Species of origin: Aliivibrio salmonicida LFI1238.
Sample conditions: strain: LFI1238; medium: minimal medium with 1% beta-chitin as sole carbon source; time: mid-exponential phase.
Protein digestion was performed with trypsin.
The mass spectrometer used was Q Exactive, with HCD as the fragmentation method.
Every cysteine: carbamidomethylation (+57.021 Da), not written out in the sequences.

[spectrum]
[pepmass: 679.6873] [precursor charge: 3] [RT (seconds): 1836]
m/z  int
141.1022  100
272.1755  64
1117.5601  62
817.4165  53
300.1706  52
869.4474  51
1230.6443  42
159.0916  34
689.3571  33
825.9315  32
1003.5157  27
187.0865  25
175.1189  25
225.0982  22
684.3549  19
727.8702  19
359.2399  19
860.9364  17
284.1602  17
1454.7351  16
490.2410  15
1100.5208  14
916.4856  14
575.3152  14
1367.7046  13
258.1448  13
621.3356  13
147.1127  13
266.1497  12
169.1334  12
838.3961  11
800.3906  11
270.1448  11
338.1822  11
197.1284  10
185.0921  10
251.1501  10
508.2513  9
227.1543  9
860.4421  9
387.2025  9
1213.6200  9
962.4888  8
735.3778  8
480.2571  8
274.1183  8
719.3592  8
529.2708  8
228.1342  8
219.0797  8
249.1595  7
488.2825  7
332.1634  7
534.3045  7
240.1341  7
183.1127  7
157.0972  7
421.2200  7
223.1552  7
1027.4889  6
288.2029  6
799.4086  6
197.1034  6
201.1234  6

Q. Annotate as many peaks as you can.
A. internal-SP-CO 157.0972, imm(W) 159.0916, internal-PV-CO 169.1334, y1 175.1189, internal-SP 185.0921, internal-SH-CO 197.1034, internal-PV 197.1284, internal-HL-CO 223.1552, internal-SH 225.0982, internal-LN 228.1342, internal-HL 251.1501, internal-SPV-H2O 266.1497, a2 272.1755, internal-WS 274.1183, internal-SPV 284.1602, y2 288.2029, b2 300.1706, internal-SHL 338.1822, y3 359.2399, b3 387.2025, internal-PVSH 421.2200, y4 488.2825, internal-PVSHL 534.3045, y5 575.3152, y12++ 684.3549, y6 689.3571, y13-NH3++ 719.3592, y13++ 727.8702, y7-H2O 799.4086, y7-NH3 800.3906, y7 817.4165, y15++ 825.9315, y16-H2O++ 860.4421, y16-NH3++ 860.9364, y16++ 869.4474, y8 916.4856, y17++ 962.4888, y9 1003.5157, y10 1117.5601, y11-NH3 1213.6200, y11 1230.6443, y12 1367.7046, y13 1454.7351

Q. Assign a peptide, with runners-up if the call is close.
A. IWSPVSHLNSVQNSEALR
Est. probability: 99%

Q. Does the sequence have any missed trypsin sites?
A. Missed cleavages: none.

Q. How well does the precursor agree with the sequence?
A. theoretical_mz=679.6886; error=-1.9 ppm.

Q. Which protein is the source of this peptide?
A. oligopeptidase A (prlC, B6EP81), residues 66 to 83.